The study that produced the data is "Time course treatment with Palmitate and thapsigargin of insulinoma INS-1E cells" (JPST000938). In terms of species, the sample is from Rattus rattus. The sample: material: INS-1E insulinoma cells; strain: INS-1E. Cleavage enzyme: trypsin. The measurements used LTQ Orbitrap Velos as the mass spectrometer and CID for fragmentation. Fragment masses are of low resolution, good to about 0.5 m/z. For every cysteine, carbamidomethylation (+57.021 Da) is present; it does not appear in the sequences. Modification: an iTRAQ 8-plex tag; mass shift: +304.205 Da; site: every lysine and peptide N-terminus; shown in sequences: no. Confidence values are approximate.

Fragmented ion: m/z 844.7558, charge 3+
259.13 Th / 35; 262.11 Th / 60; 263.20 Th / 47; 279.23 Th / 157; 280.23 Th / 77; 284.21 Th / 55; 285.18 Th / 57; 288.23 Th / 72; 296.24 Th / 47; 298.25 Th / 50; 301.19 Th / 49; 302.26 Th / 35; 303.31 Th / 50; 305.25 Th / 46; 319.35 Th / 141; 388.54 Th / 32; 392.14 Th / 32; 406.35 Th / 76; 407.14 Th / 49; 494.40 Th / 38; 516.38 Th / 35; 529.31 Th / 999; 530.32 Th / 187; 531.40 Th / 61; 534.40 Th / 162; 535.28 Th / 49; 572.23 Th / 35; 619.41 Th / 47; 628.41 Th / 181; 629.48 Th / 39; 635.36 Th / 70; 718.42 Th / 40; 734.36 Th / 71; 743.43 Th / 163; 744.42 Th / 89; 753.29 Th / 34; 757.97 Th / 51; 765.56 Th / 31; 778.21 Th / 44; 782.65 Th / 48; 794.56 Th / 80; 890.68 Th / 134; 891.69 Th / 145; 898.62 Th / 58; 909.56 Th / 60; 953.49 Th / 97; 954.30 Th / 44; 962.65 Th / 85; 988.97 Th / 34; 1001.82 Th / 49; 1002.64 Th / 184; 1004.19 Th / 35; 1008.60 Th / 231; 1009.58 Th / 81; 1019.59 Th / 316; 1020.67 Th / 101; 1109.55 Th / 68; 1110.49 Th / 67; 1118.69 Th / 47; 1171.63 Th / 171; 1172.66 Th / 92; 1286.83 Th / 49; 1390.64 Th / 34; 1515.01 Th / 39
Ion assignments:
262.11 y2
319.35 y3
529.31 y5
628.41 y6
743.43 y7
890.68 y8
1019.59 y9
1118.69 y10
406.35 b1
534.40 b2
794.56 b4
909.56 b5
1008.60 b6
1171.63 b7
1286.83 b8
1002.64 b14(2+)
301.19 y3-H2O
516.38 b2-H2O
530.32 y5 M+1
535.28 b2 M+1
629.48 y6 M+1
744.42 y7 M+1
1009.58 b6 M+1
1020.67 y9 M+1
1172.66 b7 M+1
Candidate sequences:
1. TQPYDVYDQVEFDVPIGSR 99%
Modified residues: only the fixed ones
Elemental formula: C107[13C]7H170N27[15N]O37
Theoretical neutral mass: 2531.2487 Da
Mass error: -1.2 ppm
Bond coverage: 15 of 18
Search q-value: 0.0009
From protein: NADH dehydrogenase [ubiquinone] iron-sulfur protein 2, mitochondrial (Ndufs2, Q641Y2)
Residues: 305-323
Observed mass: 2531.246 Da